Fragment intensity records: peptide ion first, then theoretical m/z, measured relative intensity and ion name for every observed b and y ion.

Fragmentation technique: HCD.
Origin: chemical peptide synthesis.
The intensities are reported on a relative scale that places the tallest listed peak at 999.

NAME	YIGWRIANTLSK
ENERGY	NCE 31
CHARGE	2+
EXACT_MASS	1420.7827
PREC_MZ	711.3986
147.113;400 [y1]
234.145;999 [y2]
277.155;200 [b2]
347.229;133 [y3]
448.277;67 [y4]
538.288;133 [b9++]
562.320;67 [y5]
573.325;200 [y10++]
629.867;133 [y11++]
676.357;67 [b5]
860.478;133 [b7]
974.521;200 [b8]
1075.568;533 [b9]
1145.643;533 [y10]
1188.652;666 [b10]
1275.684;333 [b11]

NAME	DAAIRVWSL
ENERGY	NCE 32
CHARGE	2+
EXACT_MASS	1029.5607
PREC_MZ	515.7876
132.102;539 [y1]
187.071;639 [b2]
219.134;320 [y2]
258.108;210 [b3]
527.294;230 [b5]
626.362;250 [b6]
660.383;400 [y5]
773.467;500 [y6]
812.441;280 [b7]
844.504;999 [y7]
899.473;190 [b8]

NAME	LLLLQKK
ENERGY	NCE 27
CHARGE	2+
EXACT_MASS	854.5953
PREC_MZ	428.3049
147.113;30 [y1]
227.175;400 [b2]
275.208;80 [y2]
315.221;130 [y5++]
340.259;60 [b3]
371.763;160 [y6++]
403.266;70 [y3]
516.350;280 [y4]
629.434;999 [y5]
742.519;220 [y6]

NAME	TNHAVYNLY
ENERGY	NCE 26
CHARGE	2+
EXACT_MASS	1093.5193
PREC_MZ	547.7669
182.081;949 [y1]
295.165;300 [y2]
353.157;70 [b3]
400.688;160 [b7++]
409.208;20 [y3]
424.194;180 [b4]
440.222;10 [y7++]
457.230;130 [b8++]
523.262;410 [b5]
572.271;20 [y4]
686.326;290 [b6]
800.369;999 [b7]
913.453;559 [b8]